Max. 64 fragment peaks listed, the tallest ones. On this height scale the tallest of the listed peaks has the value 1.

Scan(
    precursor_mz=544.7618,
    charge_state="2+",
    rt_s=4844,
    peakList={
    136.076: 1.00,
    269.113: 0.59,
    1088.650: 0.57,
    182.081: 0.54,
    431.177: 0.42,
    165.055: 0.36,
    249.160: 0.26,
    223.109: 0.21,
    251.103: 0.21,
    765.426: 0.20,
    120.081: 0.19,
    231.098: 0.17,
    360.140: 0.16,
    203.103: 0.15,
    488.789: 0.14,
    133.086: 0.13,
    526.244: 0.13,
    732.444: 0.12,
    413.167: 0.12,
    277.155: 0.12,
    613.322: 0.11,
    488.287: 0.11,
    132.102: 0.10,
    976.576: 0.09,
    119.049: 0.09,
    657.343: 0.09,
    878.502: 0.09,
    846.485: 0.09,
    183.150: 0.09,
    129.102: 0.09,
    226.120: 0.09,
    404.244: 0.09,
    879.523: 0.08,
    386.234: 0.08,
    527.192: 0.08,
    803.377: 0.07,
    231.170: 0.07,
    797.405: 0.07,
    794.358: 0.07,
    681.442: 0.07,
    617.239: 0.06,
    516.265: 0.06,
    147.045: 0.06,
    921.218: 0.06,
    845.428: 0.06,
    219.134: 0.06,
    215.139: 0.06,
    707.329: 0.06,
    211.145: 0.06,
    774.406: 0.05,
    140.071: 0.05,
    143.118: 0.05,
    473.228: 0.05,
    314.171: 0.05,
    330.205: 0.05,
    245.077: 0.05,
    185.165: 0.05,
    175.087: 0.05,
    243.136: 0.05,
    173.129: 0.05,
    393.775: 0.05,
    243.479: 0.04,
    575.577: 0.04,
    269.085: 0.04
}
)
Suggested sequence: TEEAIIYSY
How sure: 99%
Next best: none close
Modified residues: none
Elemental formula: C50H73N9O18
Theoretical neutral mass: 1087.5074 Da
Matched intensity: 44%
Precursor neutral mass: 1087.509 Da
Stretches of unproven order: T1-E2
What each peak is: 136.08 [immonium Y], 182.08 [y1+], 203.10 [a2+], 231.10 [b2+], 249.16 [int(IY-CO)], 251.10 [y2-H2O+], 269.11 [y2+], 277.16 [int(IY)], 314.17 [int(EAI)], 360.14 [b3+], 413.17 [b4-H2O+], 431.18 [b4+], 657.34 [b6+]

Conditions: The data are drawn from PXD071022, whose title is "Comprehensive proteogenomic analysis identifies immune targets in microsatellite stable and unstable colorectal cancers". Organism(s): Homo sapiens. Experimental condition: material: primary tumor tissue (rectum); clinical group: rectum adenocarcinoma; extract: HLA class I peptides (W6/32 immunoprecipitation). The workflow contained no protease digestion step. The mass spectrometer used for acquisition was Orbitrap Ascend.